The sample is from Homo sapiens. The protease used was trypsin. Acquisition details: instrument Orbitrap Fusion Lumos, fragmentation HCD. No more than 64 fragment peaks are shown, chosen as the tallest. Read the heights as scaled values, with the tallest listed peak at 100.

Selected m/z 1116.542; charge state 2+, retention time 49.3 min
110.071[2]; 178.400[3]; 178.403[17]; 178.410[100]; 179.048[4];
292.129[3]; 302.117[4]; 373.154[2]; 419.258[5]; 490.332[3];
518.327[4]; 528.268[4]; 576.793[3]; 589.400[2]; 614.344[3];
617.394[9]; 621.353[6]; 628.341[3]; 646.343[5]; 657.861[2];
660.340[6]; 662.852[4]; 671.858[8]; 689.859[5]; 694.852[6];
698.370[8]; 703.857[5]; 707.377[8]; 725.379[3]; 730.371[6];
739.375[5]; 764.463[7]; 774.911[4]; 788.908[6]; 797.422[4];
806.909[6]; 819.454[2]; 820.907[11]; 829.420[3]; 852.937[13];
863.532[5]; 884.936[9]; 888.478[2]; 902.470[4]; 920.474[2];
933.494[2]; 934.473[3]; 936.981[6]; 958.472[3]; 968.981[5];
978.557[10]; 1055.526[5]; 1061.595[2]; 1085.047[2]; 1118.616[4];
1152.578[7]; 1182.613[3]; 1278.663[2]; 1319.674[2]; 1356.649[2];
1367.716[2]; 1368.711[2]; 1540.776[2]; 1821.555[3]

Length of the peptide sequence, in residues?
A total of 17 residues.

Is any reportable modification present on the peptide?
The answer is yes: a TMTpro tag on the N-terminus, oxidation on M7 and carbamidomethylation on C17.

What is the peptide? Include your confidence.
1. (tmtpro)-NVVFVDM(ox)GHSAYQVSVC(cam) (confidence 0.99)

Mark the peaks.
mz,ion
179.048,y1
419.258,b1
518.327,b2
617.394,b3
764.463,b4
863.532,b5
978.557,b6
1182.613,b8
1319.674,b9
660.340,b9²⁺
703.857,b10²⁺
739.375,b11²⁺
820.907,b12²⁺
884.936,b13²⁺
934.473,b14²⁺
1061.595,b7-CH4SO
1118.616,b8-CH4SO
694.852,b10-H2O²⁺
730.371,b11-H2O²⁺
968.981,b15-H2O²⁺
490.332,a2
589.400,a3
110.071,immonium H

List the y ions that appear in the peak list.
y1.